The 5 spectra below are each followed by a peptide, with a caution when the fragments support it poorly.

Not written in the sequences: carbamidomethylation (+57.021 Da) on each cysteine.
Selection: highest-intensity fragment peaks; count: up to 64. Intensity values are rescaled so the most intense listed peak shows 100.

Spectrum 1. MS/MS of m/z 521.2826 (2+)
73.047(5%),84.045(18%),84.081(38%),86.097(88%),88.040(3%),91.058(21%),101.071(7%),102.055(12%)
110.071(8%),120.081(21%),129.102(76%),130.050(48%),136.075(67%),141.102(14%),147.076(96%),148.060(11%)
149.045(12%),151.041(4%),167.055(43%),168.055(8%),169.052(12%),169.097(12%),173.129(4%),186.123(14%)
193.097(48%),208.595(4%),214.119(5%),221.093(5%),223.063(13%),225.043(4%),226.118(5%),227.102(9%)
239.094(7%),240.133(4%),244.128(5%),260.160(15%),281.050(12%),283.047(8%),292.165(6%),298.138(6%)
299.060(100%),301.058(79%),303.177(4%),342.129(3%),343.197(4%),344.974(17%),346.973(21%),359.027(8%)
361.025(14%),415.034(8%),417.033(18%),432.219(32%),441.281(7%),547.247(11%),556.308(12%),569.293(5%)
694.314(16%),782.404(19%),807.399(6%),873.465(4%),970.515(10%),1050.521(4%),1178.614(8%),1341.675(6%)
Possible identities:
1. APAEILNGKE | 50%
Precursor neutral mass: 1040.551 Da
Labelled peaks: imm E-18 = 84.05, imm K-17 = 84.08, imm L/I = 86.10, imm E = 102.06, y1-18 = 130.05, a2 = 141.10, y1 = 148.06, b2 = 169.10, b3 = 240.13, y8 = 873.47, y9 = 970.52

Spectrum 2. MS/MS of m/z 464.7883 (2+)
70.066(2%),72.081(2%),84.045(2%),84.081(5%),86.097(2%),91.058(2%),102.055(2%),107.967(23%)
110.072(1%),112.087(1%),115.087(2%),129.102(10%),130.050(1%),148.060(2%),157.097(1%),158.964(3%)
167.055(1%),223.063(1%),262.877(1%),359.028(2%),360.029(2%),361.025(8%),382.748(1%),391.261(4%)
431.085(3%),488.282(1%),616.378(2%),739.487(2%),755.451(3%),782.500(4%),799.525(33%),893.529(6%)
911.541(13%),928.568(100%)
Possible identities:
1. GVRKIARE | 90%
Precursor mass error: +0.7 ppm
Source protein: Cysteine--tRNA ligase, cytoplasmic (CARS1, P49589)
Protein positions: 597-604
Precursor neutral mass: 927.562 Da
Labelled peaks: imm V = 72.08, imm E-18 = 84.05, imm K-17 = 84.08, imm L/I = 86.10, imm E = 102.06, imm R-17 = 112.09, a2 = 129.10, y1-18 = 130.05, y1 = 148.06, b2 = 157.10, b7-17(2+) = 382.75, b7(2+) = 391.26, y4 = 488.28, y5 = 616.38, y6-17 = 755.45, p = 928.57

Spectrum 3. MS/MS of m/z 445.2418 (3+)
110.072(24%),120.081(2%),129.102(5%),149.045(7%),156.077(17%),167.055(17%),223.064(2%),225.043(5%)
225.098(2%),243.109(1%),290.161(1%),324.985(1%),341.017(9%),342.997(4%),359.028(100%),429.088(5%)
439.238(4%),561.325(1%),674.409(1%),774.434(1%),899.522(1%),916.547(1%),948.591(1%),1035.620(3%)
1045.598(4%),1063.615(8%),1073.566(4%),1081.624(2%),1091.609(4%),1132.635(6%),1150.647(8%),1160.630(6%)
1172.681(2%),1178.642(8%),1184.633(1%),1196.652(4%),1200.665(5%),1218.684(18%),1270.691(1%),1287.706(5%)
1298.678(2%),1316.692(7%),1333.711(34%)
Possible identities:
1. DKARFRGIFSH | 90%
Precursor mass error: -1.1 ppm
Source protein: AH receptor-interacting protein (AIP, O00170)
Protein positions: 320-330
Precursor neutral mass: 1332.704 Da
Labelled peaks: imm H = 110.07, imm F = 120.08, y1 = 156.08, y2-18 = 225.10, y2 = 243.11, p-18(3+) = 439.24, b6 = 774.43, a9 = 1063.62, y9-17 = 1073.57, b9 = 1091.61, a10 = 1150.65, b10-18 = 1160.63, b10 = 1178.64, y10-18 = 1200.67, y10 = 1218.68, p = 1333.71

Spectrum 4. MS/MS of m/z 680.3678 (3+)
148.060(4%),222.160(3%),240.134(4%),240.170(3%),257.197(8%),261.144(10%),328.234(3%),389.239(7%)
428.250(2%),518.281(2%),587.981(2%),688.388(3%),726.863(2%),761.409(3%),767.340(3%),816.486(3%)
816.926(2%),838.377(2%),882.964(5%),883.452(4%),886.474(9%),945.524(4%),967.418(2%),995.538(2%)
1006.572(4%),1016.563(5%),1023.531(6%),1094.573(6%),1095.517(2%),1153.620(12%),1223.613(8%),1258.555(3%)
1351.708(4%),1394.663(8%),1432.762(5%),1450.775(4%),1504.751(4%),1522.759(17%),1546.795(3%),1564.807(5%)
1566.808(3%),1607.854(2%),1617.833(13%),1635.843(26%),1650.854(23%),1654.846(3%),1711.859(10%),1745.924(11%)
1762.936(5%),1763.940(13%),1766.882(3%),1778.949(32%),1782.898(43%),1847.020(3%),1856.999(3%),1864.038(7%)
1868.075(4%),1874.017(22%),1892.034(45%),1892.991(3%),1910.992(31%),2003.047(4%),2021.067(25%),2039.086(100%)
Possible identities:
1. KKAGSGKNDHAEKVAEKLE | 99%
Precursor mass error: +0.4 ppm
Source protein: Ran-specific GTPase-activating protein (RANBP1, P43487)
Protein positions: 167-185
Precursor neutral mass: 2038.082 Da
Labelled peaks: y1 = 148.06, b2-17 = 240.17, b2 = 257.20, y2 = 261.14, b3 = 328.23, y3 = 389.24, internal AEKV = 428.25, y4 = 518.28, y6 = 688.39, b15(2+) = 761.41, y7 = 816.49, b16-18(2+) = 816.93, b9 = 886.47, y8 = 945.52, a10 = 995.54, y9 = 1016.56, b10 = 1023.53, b11 = 1094.57, y10 = 1153.62, b12 = 1223.61, b13 = 1351.71, b14-18 = 1432.76, b14 = 1450.78, b16 = 1650.85, y15 = 1654.85, y16 = 1711.86, b17 = 1778.95, y17 = 1782.90, a18 = 1864.04, b18-18 = 1874.02, b18 = 1892.03, y18-18 = 1892.99, y18 = 1910.99, p = 2039.09

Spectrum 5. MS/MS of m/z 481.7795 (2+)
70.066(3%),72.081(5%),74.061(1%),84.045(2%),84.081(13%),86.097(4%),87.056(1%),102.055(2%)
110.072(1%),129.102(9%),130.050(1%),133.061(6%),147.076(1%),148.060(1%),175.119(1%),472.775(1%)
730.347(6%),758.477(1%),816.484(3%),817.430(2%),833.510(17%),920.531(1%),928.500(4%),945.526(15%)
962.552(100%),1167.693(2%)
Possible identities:
1. KGLFRRGE | 90%
Precursor mass error: -1.4 ppm
Source protein: Peptidyl-prolyl cis-trans isomerase FKBP4 (FKBP4, Q02790)
Protein positions: 354-361
Precursor neutral mass: 961.544 Da
Labelled peaks: imm E-18 = 84.05, imm K-17 = 84.08, imm L/I = 86.10, imm E = 102.06, y1-18 = 130.05, y1 = 148.06, p-18(2+) = 472.78, b6 = 758.48, y7-17 = 817.43, p = 962.55

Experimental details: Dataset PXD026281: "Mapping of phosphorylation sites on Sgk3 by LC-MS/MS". Taxonomy: Homo sapiens. Digestion was done with Glu-C. The experiment used Q Exactive as its mass spectrometer. Charge deconvolution was applied to those fragments whose charge was readable.